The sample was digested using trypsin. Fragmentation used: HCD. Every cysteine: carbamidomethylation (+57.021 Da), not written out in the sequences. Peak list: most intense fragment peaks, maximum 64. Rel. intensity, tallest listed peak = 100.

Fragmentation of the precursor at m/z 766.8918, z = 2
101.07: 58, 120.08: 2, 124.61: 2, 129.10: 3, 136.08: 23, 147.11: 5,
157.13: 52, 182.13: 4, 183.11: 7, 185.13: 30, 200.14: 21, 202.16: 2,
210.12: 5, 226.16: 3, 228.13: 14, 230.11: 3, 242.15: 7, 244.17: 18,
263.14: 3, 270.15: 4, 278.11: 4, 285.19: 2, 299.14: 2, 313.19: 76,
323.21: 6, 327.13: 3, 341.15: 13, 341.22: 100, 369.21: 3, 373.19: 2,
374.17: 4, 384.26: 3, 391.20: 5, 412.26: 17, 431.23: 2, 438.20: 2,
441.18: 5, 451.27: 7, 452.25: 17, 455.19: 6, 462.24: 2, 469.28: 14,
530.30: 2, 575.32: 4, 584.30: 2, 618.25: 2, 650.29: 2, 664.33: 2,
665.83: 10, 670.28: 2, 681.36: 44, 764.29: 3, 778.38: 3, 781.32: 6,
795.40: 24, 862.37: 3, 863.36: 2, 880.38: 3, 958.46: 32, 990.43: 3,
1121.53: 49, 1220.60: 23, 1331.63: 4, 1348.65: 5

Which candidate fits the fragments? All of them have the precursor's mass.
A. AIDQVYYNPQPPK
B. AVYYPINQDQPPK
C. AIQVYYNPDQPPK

C, that is, AIQVYYNPDQPPK. How many b and y ions match? 6 for A, 5 for B and 15 for C.

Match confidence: 99%
Peak labels: 147.11 is y1; 244.17 is y2; 341.22 is y3; 469.28 is y4; 584.30 is y5; 681.36 is y6; 795.40 is y7; 958.46 is y8; 1121.53 is y9; 1220.60 is y10; 1348.65 is y11; 185.13 is b2; 313.19 is b3; 412.26 is b4; 575.32 is b5; 129.10 is y1-H2O; 226.16 is y2-H2O; 323.21 is y3-H2O; 451.27 is y4-H2O; 452.25 is y4-NH3; 664.33 is y6-NH3; 778.38 is y7-NH3; 1331.63 is y11-NH3; 665.83 is y11-H2O^2; 157.13 is a2; 285.19 is a3; 384.26 is a4; 200.14 is internal QV-CO; 228.13 is internal QV; 242.15 is internal IQ; 263.14 is internal VY; 278.11 is internal YN; 299.14 is internal YY-CO; 327.13 is internal YY; 341.15 is internal PDQ; 391.20 is internal QVY; 438.20 is internal PDQP; 441.18 is internal YYN; 455.19 is internal NPDQ; 101.07 is immonium Q; 136.08 is immonium Y